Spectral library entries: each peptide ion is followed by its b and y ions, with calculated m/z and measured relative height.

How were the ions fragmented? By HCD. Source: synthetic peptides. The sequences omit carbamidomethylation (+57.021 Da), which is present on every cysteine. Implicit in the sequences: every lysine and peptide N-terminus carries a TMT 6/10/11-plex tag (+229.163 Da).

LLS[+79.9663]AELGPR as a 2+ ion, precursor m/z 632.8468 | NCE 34
175.119 <320> y1
272.172 <140> y2
329.193 <350> y3
343.254 <809> b1
442.277 <999> y4
456.338 <240> b2
571.320 <100> y5
642.357 <430> y6
823.416 <130> b5
936.500 <60> b6

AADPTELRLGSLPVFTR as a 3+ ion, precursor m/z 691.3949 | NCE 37
175.119 <120> y1
276.167 <10> y2
301.207 <40> b1
372.244 <40> b2
423.235 <20> y3
487.271 <649> b3
542.303 <30> b8^2
573.343 <10> y10^2
584.324 <10> b4
619.356 <90> y5
629.885 <320> y11^2
670.872 <40> b11^2
685.372 <60> b5
694.406 <10> y12^2
727.414 <120> b12^2
732.440 <20> y6
775.941 <30> b13^2
793.457 <999> y14^2
814.414 <130> b6
819.472 <30> y7
825.475 <90> b14^2
850.970 <10> y15^2
876.494 <120> y8
886.489 <20> y16^2
899.009 <40> b15^2
927.498 <30> b7
949.533 <40> b16^2
989.578 <120> y9

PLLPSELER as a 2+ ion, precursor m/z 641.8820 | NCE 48
175.119 <999> y1
304.162 <100> y2
327.223 <70> b1
417.246 <260> y3
440.307 <949> b2
546.288 <30> y4
553.391 <599> b3
633.320 <30> y5
730.373 <210> y6
737.476 <70> b5
843.457 <50> y7
866.518 <70> b6
956.541 <30> y8

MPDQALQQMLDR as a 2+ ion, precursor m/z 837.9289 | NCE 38
175.119 <819> y1
290.146 <50> y2
361.211 <999> b1
403.230 <40> y3
458.263 <40> b2
534.270 <100> y4
573.290 <480> b3
662.329 <80> y5
701.349 <140> b4
772.386 <320> b5
790.388 <80> y6
885.470 <210> b6
903.472 <110> y7
974.509 <120> y8
1013.529 <100> b7
1102.567 <450> y9
1141.587 <60> b8
1217.594 <80> y10
1272.628 <40> b9
1314.647 <689> y11
1500.739 <90> b11

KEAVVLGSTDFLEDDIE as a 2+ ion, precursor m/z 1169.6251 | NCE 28
261.145 <20> y2
587.428 <30> b1
620.241 <30> y5
621.895 <30> b8^2
672.419 <20> b9^2
729.932 <360> b10^2
733.325 <40> y6
787.508 <30> b3
803.466 <320> b11^2
860.008 <280> b12^2
880.393 <30> y7
886.576 <110> b4
924.530 <350> b13^2
982.043 <340> b14^2
985.645 <150> b5
1039.557 <999> b15^2
1096.099 <410> b16^2
1098.729 <120> b6
1155.750 <50> b7
1240.522 <20> y11
1242.782 <30> b8
1343.830 <10> b9
1353.606 <20> y12
1458.857 <50> b10
1605.925 <20> b11
1719.009 <10> b12